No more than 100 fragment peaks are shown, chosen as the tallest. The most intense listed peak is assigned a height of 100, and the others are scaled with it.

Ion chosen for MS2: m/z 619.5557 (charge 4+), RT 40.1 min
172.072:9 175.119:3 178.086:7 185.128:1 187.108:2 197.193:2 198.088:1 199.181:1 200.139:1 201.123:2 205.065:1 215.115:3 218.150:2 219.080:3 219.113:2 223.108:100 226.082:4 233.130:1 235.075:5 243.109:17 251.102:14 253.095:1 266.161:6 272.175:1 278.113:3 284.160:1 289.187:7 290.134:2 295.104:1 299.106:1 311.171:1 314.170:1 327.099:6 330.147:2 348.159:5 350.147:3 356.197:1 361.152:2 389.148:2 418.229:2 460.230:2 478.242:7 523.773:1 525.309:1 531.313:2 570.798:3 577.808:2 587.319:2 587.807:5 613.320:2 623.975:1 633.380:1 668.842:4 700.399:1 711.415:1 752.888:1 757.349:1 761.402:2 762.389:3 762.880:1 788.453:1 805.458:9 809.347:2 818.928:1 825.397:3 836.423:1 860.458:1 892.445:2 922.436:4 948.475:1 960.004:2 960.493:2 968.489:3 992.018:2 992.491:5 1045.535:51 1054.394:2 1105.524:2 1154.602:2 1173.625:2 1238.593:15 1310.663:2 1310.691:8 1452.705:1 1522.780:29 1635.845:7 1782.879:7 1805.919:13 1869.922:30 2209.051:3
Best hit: SYNGAISM(ox)LPDHKPC(cam)GTVLEAAK
Confidence: 99%
Mods: oxidation on M8 and carbamidomethylation on C15; Monoisotopic mass: 2474.1934 Da; Mass error: +0.1 ppm; Cleavages seen: 15 of 22; Source protein: Alkaline phosphatase (SMACR_01952, A0A8S8ZLL2); Position in protein: 163-185; Protein's organism: Sordaria macrospora; Order not shown by the fragments: S1-Y2, N3-A5, P10-D11, G16-V18, A22-K23
Fragment ions:
  172.072 int(NG)
  185.128 int(AI)
  200.139 y2-H2O
  201.123 y2-NH3
  218.150 y2
  223.108 a2
  235.075 int(SM(ox))
  243.109 int(NGA)
  251.102 b2
  253.095 int(DH)
  266.161 y5++
  278.113 int(YN)
  289.187 y3
  314.170 int(LEA)
  330.147 int(ISM(ox)-H2O)
  348.159 int(ISM(ox))
  350.147 int(PDH)
  418.229 y4
  478.242 int(PDHK)
  531.313 y5
  587.319 y11++
  623.975 y17+++
  752.888 y14-H2O++
  788.453 y8
  948.475 y9
  960.004 y18-CH4SO++
  992.018 y18++
  1045.535 y10
  1173.625 y11
  1310.691 y12
  1522.780 y14
  1635.845 y15
  1782.879 y16
  1805.919 y17-CH4SO
  1869.922 y17

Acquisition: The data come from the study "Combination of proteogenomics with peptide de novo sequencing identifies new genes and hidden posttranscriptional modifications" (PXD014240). Sample: Sordaria macrospora. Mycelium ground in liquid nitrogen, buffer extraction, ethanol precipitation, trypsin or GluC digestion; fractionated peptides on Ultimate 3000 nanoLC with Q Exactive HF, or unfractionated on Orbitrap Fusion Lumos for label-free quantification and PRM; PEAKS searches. Conditions of this sample: strain: R19027 (wild type); genotype: wild type; genome: PRJNA391581; material: mycelium; time: 7 days; medium: BMM liquid medium; method: trypsin digestion, pH 8. The peptides come from proteins digested with trypsin.